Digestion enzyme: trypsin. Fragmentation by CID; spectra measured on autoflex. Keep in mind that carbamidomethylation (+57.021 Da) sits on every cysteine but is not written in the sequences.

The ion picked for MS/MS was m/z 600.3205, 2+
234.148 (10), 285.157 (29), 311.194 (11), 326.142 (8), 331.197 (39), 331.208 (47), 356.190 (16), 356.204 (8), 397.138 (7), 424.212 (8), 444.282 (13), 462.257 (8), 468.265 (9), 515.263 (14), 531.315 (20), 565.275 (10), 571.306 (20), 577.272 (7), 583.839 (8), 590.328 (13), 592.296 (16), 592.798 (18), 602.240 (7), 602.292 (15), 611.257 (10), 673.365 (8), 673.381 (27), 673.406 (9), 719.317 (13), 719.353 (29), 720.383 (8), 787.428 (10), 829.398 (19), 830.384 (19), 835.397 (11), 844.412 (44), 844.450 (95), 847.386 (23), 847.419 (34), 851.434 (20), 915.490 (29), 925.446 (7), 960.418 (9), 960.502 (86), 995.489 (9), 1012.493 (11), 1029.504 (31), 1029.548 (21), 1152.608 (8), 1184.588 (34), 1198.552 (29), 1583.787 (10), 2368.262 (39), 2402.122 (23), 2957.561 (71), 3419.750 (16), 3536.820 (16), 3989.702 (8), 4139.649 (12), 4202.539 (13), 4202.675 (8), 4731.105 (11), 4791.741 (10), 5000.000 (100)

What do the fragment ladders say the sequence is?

Converting the precursor at m/z 600.3205 (2+) to neutral mass gives 1198.626 Da.

From the C-terminus, the y series, with water plus one proton (19.018) as its origin:
y2 234.148: +215.130 = possibly K + S
y3 331.197: +97.049 = P
y4 444.282: +113.085 = L/I
y5 531.315: +87.033 = S
y7 673.381: +142.066 = tentatively A + A
y8 787.428: +114.047 = N
y9 844.450: +57.022 = G
y10 915.490: +71.040 = A
y11 1029.548: +114.058 = N
Interval from the last y ion to the full peptide (MH+): 170.09 = possibly A + V, or G + L/I

b ladder from the N-terminus, baseline proton = 1.007:
b 285.157: +284.150 = possibly Q + R
b 356.190: +71.033 = A

So far the sequence reads <170.09>NAGN<142.066>SLP<215.130>, with masses in place of the unread parts. L is written for L/I.

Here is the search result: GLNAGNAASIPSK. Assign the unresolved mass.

GL weighs 170.106, for the gap of 170.09.
AA weighs 142.074, for the gap of 142.066.
SK weighs 215.127, for the gap of 215.130.
The whole peptide comes to 1198.631 Da, against 1198.626 measured.

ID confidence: very high
Ions assigned: [(234.148, "y2"), (285.157, "b3"), (331.197, "y3"), (356.190, "b4"), (444.282, "y4"), (515.263, "y11 2+"), (531.315, "y5"), (673.381, "y7"), (787.428, "y8"), (844.450, "y9"), (851.434, "b10-H2O"), (915.490, "y10"), (1012.493, "y11-NH3"), (1029.548, "y11")]